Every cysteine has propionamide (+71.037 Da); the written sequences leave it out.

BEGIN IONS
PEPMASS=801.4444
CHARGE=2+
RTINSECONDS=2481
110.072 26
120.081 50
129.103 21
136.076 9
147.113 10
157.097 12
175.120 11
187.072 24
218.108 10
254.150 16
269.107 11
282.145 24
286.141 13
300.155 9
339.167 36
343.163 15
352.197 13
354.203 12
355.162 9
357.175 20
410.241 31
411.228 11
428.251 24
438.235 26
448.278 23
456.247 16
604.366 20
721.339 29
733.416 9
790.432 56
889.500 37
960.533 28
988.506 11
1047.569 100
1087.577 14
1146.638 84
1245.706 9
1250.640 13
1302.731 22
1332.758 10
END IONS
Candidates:
1. EGIGVVSAVGEGVTSLK, almost certain, 99%
Modifications: none; Error: +4.4 ppm; Explained intensity: 69%; Neutral mass: 1600.874 Da
Matched peaks: 1047.569 = y11 | 1146.638 = y12 | 790.432 = y8 | 889.500 = y9 | 339.167 = b4-H2O | 960.533 = y10 | 438.235 = b5-H2O | 428.251 = a5 | 187.072 = b2 | 282.145 = b3-H2O | 448.278 = y4 | 1302.731 = y14 | 129.103 = y1-H2O | 357.175 = b4 | 604.366 = y6 | 456.247 = b5 | 343.163 = internal VGEG | 286.141 = internal VGE | 157.097 = internal GV | 147.113 = y1 | 1245.706 = y13 | 733.416 = y7 | 300.155 = b3

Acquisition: The peptides result from digestion with trypsin. Instrument = Q Exactive.